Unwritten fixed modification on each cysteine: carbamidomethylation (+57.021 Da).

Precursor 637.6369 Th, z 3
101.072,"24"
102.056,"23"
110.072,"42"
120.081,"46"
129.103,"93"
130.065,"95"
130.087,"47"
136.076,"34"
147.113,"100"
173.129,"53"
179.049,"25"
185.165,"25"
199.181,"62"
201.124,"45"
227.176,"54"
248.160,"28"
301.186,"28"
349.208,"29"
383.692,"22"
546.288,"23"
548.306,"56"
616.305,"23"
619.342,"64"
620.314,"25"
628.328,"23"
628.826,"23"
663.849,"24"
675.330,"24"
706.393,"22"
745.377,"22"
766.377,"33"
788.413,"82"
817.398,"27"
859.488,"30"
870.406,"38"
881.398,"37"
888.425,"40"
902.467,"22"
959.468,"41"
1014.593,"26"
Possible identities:
1. EDLRSWTAADM(ox)AAQTTK (secure)
Modifications: oxidation on M11
Chemical formula: C79H127N23O30S
Theoretical neutral mass: 1909.8840 Da
Error: +2.6 ppm
Explained intensity: 44%
Cleavages seen: 9 of 16
Neutral mass: 1909.889 Da
Residues whose order the peaks leave open: E1-T7, A13-Q14
Fragment ions:
101.072,"24" = Imm-Q
102.056,"23" = a1+
110.072,"42" = ?
120.081,"46" = ?
129.103,"93" = y1-H2O+
130.065,"95" = ?
130.087,"47" = y1-NH3+
136.076,"34" = ?
147.113,"100" = y1+
173.129,"53" = ?
179.049,"25" = ?
185.165,"25" = ?
199.181,"62" = ?
201.124,"45" = ?
227.176,"54" = ?
248.160,"28" = y2+
301.186,"28" = ?
349.208,"29" = y3+
383.692,"22" = y7++
546.288,"23" = ?
548.306,"56" = y5+
616.305,"23" = prec-CH4SO+++
619.342,"64" = y6+
620.314,"25" = ?
628.328,"23" = ?
628.826,"23" = ?
663.849,"24" = ?
675.330,"24" = ?
706.393,"22" = ?
745.377,"22" = ?
766.377,"33" = y7+
788.413,"82" = ?
817.398,"27" = ?
859.488,"30" = ?
870.406,"38" = b7-H2O+
881.398,"37" = y8+
888.425,"40" = b7+
902.467,"22" = ?
959.468,"41" = b8+
1014.593,"26" = ?

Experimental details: Sample origin: Homo sapiens. Sample details: method: Q Exactive, LC-MS/MS. The spectra were recorded with HCD fragmentation.